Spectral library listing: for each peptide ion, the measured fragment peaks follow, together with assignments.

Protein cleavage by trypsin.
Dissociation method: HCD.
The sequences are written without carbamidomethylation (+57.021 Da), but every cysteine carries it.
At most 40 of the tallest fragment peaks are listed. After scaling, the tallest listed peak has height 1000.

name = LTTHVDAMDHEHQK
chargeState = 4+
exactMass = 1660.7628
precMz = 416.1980
142.122/270
147.113/410 = y1
175.107/459
187.143/296 = a2
195.088/237
209.139/612 = int(HV-CO)
215.102/214 = int(VD)
221.103/236 = int(TH-H2O)
237.134/570 = int(HV)
239.113/597 = int(TH)
240.134/224
249.098/210 = int(HE-H2O)
257.160/356 = y2-H2O
258.144/563 = y2-NH3
267.107/333 = int(HE)
275.172/304 = y2
322.151/345 = int(TTH-H2O)
339.668/554 = y5(2+)
340.162/557 = int(TTH)
386.158/211
412.229/543 = y3
443.861/360
449.534/1000 = y11(3+)
483.218/218 = y12(3+)
483.553/272 = y12(3+) 13C
498.219/369 = y8(2+)
516.901/307 = y13(3+)
536.716/237
541.274/319 = y4
555.734/509 = y9(2+)
605.268/663 = y10(2+)
625.290/214
669.265/407
673.799/359 = y11(2+)
678.331/437 = y5
699.240/218
793.356/443 = y6
798.312/235
935.362/385
1110.460/353 = y9
END
Match probability: 0.99

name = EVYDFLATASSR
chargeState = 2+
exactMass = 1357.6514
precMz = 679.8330
156.101/34
169.097/53
175.119/68 = y1
183.113/168
186.124/70
201.123/638 = a2
211.108/67 = b2-H2O
229.118/216 = b2
233.092/37
233.165/52 = int(FL-CO)
235.107/48 = int(DF-CO)
249.123/37
251.103/72 = int(YD-CO)
261.160/33 = int(FL)
262.152/45 = y2
263.103/50 = int(DF)
268.166/46
277.118/39
279.097/341 = int(YD)
349.183/95 = y3
374.170/78 = b3-H2O
376.187/42 = int(DFL)
380.161/38
420.220/162 = y4
426.165/125 = int(YDF)
443.190/67
489.197/266 = b4-H2O
493.246/35
507.212/49 = b4
521.267/403 = y5
574.299/60 = y6-H2O
575.287/37
592.305/1000 = y6
608.276/44
636.269/41 = b5-H2O
705.388/654 = y7
852.457/516 = y8
949.476/47 = y9-H2O
967.482/494 = y9
1130.548/617 = y10
END
Match probability: 0.99

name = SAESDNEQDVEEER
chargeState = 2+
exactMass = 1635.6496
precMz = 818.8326
155.646/94
159.076/769 = b2
162.716/97
168.883/96
175.119/296 = y1
190.023/100
211.243/116
213.413/97
217.082/120 = int(ES)
251.147/117
288.119/169 = b3
299.062/205
304.162/640 = y2
355.068/184
433.205/604 = y3
454.276/153
476.285/134
562.248/666 = y4
573.355/239
596.684/163
661.315/534 = y5
679.378/184
690.281/751
699.221/193
703.340/207
711.457/145
721.357/195
758.416/258
776.345/1000 = y6
800.456/188
801.448/558
887.375/191 = y7-NH3
904.396/941 = y7
1033.437/264 = y8
1147.482/726 = y9
1262.517/516 = y10
1349.546/796 = y11
1593.602/199
END
Match probability: 0.99

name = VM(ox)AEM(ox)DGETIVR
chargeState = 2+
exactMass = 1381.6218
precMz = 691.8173
155.118/71
166.086/902
169.133/99
171.049/48
175.119/200 = y1
183.112/109 = b2-CH4SO
191.085/44
197.128/217
219.081/81
230.084/98
237.887/43
247.111/708 = b2
249.792/51
258.428/44
262.152/51
274.188/100 = y2
282.145/70
294.181/523
300.158/65
318.147/216 = b3
325.222/442
348.121/60 = int(M(ox)AE)
488.320/238 = y4
490.301/1000
537.275/59
614.368/75
627.815/77
659.821/85 = p-CH4SO(2+)
660.326/98 = p-CH4SO(2+) 13C
674.386/566 = y6
789.409/358 = y7
872.453/122 = y8-CH4SO
873.441/113
936.445/217 = y8
1001.490/259 = y9-CH4SO
1065.471/130
1066.502/111
1072.529/778 = y10-CH4SO
1136.521/565 = y10
1208.685/71
END
Match probability: 0.99